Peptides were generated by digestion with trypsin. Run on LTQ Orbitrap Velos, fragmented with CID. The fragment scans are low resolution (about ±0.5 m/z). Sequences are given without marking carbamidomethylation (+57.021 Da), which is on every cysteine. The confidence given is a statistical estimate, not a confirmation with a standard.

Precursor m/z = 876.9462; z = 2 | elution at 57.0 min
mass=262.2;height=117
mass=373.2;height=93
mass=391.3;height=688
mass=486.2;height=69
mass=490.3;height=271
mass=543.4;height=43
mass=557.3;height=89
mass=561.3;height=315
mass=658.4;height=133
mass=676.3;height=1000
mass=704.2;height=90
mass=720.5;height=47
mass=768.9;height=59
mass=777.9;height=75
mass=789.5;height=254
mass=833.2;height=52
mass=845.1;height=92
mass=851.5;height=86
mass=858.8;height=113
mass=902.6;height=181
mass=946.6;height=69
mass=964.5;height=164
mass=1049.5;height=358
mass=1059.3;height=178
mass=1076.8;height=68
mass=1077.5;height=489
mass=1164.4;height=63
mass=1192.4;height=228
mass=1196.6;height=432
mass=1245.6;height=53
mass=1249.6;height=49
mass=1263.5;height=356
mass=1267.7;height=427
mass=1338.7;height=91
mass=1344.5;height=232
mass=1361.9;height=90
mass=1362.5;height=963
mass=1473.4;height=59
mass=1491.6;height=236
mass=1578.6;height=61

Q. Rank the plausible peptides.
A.
#1 VVDTAAFM[Oxidation]LIDAVESR: 0.99

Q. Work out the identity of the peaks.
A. 262.2 = y2 | 391.3 = y3 | 490.3 = y4 | 561.3 = y5 | 676.3 = y6 | 789.5 = y7 | 902.6 = y8 | 1049.5 = y9 | 1196.6 = y10 | 1267.7 = y11 | 1338.7 = y12 | 720.5 = y13++ | 777.9 = y14++ | 486.2 = b5 | 557.3 = b6 | 704.2 = b7 | 851.5 = b8 | 964.5 = b9 | 1077.5 = b10 | 1192.4 = b11 | 1263.5 = b12 | 1362.5 = b13 | 1491.6 = b14 | 1578.6 = b15 | 373.2 = y3-H2O | 543.4 = y5-H2O | 658.4 = y6-H2O | 1249.6 = y11-H2O | 768.9 = y14-H2O++ | 833.2 = b8-H2O | 946.6 = b9-H2O | 1245.6 = b12-H2O

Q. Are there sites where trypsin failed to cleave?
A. No missed cleavages.

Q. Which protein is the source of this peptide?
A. Thioredoxin domain-containing protein (BN1723_015933, A0A0G4N501), residues 146 to 161; it is shared, with other genes numbering 2.

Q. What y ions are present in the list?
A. y2, y3, y4, y5, y6, y7, y8, y9, y10, y11, y12, y13 and y14.